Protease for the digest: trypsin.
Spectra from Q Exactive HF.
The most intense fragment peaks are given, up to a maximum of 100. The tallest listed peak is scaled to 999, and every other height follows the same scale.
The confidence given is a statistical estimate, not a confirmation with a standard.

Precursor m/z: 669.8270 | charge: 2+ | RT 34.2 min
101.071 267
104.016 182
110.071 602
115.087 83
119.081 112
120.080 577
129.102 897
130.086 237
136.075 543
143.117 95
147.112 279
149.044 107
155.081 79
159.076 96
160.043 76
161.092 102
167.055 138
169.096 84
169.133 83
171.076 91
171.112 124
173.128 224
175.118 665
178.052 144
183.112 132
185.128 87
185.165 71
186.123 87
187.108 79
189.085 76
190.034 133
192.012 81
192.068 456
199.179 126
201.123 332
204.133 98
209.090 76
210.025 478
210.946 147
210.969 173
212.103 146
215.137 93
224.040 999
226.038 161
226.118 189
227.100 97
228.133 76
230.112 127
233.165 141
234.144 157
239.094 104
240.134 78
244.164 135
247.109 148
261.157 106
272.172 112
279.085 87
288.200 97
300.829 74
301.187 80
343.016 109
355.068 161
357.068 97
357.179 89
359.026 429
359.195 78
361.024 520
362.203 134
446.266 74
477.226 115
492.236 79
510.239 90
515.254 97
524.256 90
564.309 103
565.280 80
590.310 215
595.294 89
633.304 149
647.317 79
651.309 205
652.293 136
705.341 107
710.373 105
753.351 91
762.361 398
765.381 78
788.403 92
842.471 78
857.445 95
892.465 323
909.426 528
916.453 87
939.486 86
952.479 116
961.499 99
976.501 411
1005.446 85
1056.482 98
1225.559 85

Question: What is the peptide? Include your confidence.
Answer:
  LSTQFGDLDQSK [0.90]

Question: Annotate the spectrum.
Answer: 129.102 y1-H2O, 120.080 imm F, 909.426 y8, 762.361 y7, 201.123 b2, 147.112 y1, 101.071 imm Q, 130.086 y1-NH3, 173.128 a2, 590.310 y5, 234.144 y2, 362.203 y3, 183.112 b2-H2O, 477.226 y4, 705.341 y6, 510.239 y9-H2O^2, 1225.559 y11

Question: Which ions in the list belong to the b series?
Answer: b2.

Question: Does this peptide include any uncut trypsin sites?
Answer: No, none.